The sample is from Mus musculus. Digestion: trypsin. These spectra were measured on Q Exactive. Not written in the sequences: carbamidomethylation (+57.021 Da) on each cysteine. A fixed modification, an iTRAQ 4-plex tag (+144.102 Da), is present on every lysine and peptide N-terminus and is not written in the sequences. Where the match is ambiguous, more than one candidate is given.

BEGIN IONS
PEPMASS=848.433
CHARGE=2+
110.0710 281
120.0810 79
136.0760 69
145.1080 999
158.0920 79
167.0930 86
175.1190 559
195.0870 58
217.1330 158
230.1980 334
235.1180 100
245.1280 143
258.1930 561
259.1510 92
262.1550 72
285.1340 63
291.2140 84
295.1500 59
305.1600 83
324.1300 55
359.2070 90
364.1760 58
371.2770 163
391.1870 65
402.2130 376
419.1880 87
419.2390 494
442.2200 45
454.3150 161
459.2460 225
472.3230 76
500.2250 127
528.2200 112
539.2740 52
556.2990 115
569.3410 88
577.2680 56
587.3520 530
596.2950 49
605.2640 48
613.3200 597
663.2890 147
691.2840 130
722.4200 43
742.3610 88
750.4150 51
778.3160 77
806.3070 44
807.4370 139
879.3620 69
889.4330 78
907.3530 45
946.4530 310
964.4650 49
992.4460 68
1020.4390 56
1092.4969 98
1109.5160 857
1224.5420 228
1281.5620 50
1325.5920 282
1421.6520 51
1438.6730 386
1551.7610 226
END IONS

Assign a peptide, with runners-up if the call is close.
ILTDYGFEGHPFR (prob. 99%)

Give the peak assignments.
145.1080 = tag ion, 1109.5160 = y9, 613.3200 = y5, 258.1930 = b1, 175.1190 = y1, 587.3520 = b4, 419.2390 = y3, 1438.6730 = y12, 402.2130 = y3-NH3, 230.1980 = a1, 946.4530 = y8, 1325.5920 = y11, 110.0710 = imm. H, 1224.5420 = y10, 371.2770 = b2, 454.3150 = b3-H2O, 217.1330 = int PF-CO, 245.1280 = int PF, 807.4370 = b6, 556.2990 = y4, 235.1180 = int HP, 1092.4969 = y9-NH3, 742.3610 = y6, 569.3410 = b4-H2O, 167.0930 = int GH-CO, 305.1600 = y2-NH3, 120.0810 = imm. F, 158.0920 = y1-NH3, 889.4330 = y7, 472.3230 = b3, 136.0760 = imm. Y, 195.0870 = int GH, 324.1300 = int EGH, 539.2740 = y4-NH3, 750.4150 = b5, 1421.6520 = y12-NH3, 596.2950 = y5-NH3, 722.4200 = a5

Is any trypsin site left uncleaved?
Missed cleavages: none.

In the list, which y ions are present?
y1, y3, y4, y5, y6, y7, y8, y9, y10, y11 and y12.

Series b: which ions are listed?
b1, b2, b3, b4, b5 and b6.